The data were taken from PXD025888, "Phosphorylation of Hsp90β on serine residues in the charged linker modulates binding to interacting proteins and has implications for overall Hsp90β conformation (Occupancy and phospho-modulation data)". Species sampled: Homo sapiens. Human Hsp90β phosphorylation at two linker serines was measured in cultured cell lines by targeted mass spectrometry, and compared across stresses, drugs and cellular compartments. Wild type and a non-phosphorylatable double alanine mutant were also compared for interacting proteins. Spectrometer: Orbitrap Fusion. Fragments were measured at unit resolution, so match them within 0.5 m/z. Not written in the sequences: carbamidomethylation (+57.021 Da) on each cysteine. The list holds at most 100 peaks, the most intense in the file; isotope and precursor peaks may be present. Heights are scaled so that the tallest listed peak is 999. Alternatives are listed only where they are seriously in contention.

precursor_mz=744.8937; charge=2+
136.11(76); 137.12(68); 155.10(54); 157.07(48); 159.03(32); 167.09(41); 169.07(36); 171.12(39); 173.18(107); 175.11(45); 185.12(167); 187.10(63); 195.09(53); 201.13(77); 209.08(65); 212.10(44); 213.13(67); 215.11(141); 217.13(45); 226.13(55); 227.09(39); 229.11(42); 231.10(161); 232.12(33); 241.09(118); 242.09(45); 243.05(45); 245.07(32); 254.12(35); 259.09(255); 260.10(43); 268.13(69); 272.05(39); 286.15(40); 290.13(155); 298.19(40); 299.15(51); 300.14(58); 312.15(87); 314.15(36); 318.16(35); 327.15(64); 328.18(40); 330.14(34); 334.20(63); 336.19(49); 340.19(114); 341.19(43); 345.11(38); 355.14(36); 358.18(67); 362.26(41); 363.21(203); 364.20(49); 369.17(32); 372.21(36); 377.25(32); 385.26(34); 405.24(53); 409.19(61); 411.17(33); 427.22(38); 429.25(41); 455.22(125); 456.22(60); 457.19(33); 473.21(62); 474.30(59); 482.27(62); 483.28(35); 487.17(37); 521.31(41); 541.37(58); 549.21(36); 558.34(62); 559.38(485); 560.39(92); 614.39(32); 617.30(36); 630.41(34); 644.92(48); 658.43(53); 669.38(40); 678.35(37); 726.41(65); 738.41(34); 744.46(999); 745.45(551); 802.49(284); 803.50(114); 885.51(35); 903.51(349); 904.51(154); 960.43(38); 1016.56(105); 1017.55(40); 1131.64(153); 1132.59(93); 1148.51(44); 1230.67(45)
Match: EEVDLTGSVPVHAK[Label:13C(6)15N(2)]
Match confidence: confident, 99%
PTMs: a heavy SILAC label on K14 | Calculated monoisotopic mass: 1487.7711 Da | Mass error: +1.2 ppm | Protein: Leucine--tRNA ligase, mitochondrial (LARS2, Q15031) | Organism: Homo sapiens
Labelled peaks: 155.10 y1, 226.13 y2, 363.21 y3, 559.38 y5, 658.43 y6, 802.49 y8, 903.51 y9, 1016.56 y10, 1131.64 y11, 1230.67 y12, 259.09 b2, 358.18 b3, 473.21 b4, 541.37 y5-H2O, 885.51 y9-H2O, 241.09 b2-H2O, 340.19 b3-H2O, 455.22 b4-H2O, 669.38 b6-H2O, 726.41 b7-H2O, 231.10 a2, 330.14 a3, 558.34 a5, 364.20 y3 iso1, 560.39 y5 iso1, 803.50 y8 iso1, 904.51 y9 iso1, 1017.55 y10 iso1, 1132.59 y11 iso1